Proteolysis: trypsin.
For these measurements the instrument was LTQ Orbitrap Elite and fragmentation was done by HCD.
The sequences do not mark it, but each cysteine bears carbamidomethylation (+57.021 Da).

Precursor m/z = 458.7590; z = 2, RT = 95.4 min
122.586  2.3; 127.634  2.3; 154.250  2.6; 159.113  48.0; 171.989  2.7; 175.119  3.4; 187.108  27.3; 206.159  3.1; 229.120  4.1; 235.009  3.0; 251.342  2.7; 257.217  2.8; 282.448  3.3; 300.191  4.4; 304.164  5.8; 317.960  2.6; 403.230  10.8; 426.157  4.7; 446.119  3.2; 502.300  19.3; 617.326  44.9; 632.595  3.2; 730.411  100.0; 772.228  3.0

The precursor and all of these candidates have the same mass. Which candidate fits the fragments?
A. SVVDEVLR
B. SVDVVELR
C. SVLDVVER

Option C.

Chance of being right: 99%
Peak annotations: {"159.113": "a2", "175.119": "y1", "187.108": "b2", "229.120": "internal LD", "300.191": "b3", "304.164": "y2", "403.230": "y3", "502.300": "y4", "617.326": "y5", "730.411": "y6"}